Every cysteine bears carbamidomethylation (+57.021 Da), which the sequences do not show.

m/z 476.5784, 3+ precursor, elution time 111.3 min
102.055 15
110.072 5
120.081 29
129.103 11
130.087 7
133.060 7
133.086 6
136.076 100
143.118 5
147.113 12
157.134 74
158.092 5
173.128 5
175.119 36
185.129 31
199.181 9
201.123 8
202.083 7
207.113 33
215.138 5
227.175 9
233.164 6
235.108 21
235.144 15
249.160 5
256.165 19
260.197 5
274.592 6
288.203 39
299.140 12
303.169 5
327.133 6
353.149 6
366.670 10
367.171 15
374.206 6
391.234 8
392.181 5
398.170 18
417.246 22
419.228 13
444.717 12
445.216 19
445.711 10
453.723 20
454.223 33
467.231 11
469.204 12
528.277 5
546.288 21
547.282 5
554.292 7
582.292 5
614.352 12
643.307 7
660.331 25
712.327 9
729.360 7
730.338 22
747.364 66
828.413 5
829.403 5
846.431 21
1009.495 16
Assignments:
ion	m/z
y1 +R	175.119
y2 +L	288.203
y3 +E	417.246
y4 +E	546.288
y5 +N	660.331
y6 +S	747.364
y7 +V	846.431
y8 +Y	1009.495
b2 +AI	185.129
b3 +A	256.165
b4 +Y	419.228
b5 +Y	582.292
y1-NH3	158.092
y4-H2O	528.277
y5-NH3	643.307
y6-NH3	730.338
y7-H2O	828.413
y7-NH3	829.403
a2	157.134
a4	391.234
int(SN)	202.083
int(AY-CO)	207.113
int(AY)	235.108
int(YY-CO)	299.140
int(YY)	327.133
int(AYY)	398.170
E immonium	102.055
Y immonium	136.076
Suggested sequence: AIAYYVSNEELR
ID confidence: 0.99
Mods: none; Formula: C64H98N16O21; Calculated mass: 1426.7092 Da; Explained intensity: 65%; From protein: Elongation factor 1-gamma (EEF1G, P26641)

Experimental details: Sampled organism(s): Homo sapiens. Sample conditions: material: colorectal tissue, microdissected cells (FFPE); clinical group: cancer. Fragmentation type: HCD.